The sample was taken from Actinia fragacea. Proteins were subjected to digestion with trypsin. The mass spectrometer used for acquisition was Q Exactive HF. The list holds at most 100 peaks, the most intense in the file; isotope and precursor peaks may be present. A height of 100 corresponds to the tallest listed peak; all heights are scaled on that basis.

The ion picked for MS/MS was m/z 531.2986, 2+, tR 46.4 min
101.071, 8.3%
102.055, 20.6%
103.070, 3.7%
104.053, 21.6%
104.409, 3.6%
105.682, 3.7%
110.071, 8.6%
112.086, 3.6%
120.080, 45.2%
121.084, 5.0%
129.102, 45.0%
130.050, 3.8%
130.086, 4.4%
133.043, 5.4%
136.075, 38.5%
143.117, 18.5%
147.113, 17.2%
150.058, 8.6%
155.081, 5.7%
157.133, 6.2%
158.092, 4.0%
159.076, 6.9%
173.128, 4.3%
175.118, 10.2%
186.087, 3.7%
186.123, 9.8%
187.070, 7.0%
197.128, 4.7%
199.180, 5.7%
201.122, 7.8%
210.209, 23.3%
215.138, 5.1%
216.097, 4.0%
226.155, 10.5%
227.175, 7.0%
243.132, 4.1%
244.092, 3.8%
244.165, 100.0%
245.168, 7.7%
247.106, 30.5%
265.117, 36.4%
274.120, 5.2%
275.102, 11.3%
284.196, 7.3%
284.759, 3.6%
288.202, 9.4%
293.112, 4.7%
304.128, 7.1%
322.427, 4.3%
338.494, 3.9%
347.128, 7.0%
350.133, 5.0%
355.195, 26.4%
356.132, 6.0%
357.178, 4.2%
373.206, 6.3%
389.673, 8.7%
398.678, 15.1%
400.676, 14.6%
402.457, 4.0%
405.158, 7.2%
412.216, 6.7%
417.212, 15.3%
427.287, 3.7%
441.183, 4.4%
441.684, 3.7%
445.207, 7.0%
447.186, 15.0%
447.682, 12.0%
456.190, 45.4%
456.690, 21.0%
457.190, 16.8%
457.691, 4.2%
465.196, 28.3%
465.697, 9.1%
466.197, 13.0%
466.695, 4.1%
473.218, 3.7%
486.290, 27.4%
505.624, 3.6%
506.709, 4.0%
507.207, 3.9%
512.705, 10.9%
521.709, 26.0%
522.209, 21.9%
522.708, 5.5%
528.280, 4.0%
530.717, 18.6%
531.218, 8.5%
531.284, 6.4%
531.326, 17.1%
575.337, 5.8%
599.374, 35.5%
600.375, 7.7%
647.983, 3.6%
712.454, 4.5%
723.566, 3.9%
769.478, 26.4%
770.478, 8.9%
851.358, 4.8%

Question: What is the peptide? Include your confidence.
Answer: EYGLILEPK 99%

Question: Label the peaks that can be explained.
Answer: y1 (147.113) | y2 (244.165) | y3 (373.206) | y4 (486.290) | y5 (599.374) | y6 (712.454) | y7 (769.478) | b2 (293.112) | b3 (350.133) | y1-H2O (129.102) | y1-NH3 (130.086) | y2-H2O (226.155) | y3-H2O (355.195) | b2-H2O (275.102) | b4-H2O (445.207) | a1 (102.055) | a2 (265.117) | int GLI (284.196) | Y immonium (136.075) | y2 isotope (245.168) | y5 isotope (600.375) | y7 isotope (770.478)

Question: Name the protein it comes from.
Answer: Calcyphosin-like protein isoform X1 (LOC116299161, A0A6P8I8T6, Actinia tenebrosa), residues 72 to 80.

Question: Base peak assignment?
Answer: m/z 244.165 = y2; the last 2 residues (PK), charge 1+.

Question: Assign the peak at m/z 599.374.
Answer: m/z 599.374 = y5; the last 5 residues (ILEPK), charge 1+.

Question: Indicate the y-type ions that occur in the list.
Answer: y1, y2, y3, y4, y5, y6 and y7.